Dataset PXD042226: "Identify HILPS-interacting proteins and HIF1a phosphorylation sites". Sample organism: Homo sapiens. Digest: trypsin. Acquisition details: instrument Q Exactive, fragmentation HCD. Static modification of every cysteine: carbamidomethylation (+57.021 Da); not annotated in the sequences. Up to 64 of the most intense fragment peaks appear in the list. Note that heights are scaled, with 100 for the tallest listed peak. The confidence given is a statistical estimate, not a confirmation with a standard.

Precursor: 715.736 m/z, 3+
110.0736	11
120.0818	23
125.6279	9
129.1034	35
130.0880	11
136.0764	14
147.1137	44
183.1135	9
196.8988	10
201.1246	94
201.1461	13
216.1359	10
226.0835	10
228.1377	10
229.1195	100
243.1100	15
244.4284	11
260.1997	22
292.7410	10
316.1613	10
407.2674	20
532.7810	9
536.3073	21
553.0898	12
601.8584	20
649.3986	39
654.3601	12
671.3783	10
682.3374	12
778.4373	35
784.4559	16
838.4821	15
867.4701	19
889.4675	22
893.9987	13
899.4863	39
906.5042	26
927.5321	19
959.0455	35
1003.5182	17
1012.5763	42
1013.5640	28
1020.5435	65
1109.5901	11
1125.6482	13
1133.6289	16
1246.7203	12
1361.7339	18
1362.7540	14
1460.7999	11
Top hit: VELQSKVDLLNQEIEFLK
How sure: 99%
Other contenders: -
Modified residues: none | Calculated monoisotopic mass: 2144.1729 Da | Intensity explained: 76% | Bonds covered: 14 of 17 | From protein: Keratin, type II cytoskeletal 2 epidermal (KRT2, P35908) | Protein positions: 297-314 | Organism: Homo sapiens | Observed mass: 2144.186 Da
Fragment matches: 147.1137 -> y1 | 260.1997 -> y2 | 407.2674 -> y3 | 536.3073 -> y4 | 649.3986 -> y5 | 778.4373 -> y6 | 906.5042 -> y7 | 1020.5435 -> y8 | 1133.6289 -> y9 | 1246.7203 -> y10 | 1361.7339 -> y11 | 1460.7999 -> y12 | 838.4821 -> y14(2+) | 959.0455 -> y16(2+) | 229.1195 -> b2 | 784.4559 -> b7 | 899.4863 -> b8 | 1012.5763 -> b9 | 1125.6482 -> b10 | 129.1034 -> y1-H2O | 130.0880 -> y1-NH3 | 889.4675 -> y7-NH3 | 1003.5182 -> y8-NH3 | 893.9987 -> y15-NH3(2+) | 201.1246 -> a2 | 216.1359 -> int SK | 228.1377 -> int LN | 243.1100 -> int NQ | 120.0818 -> imm F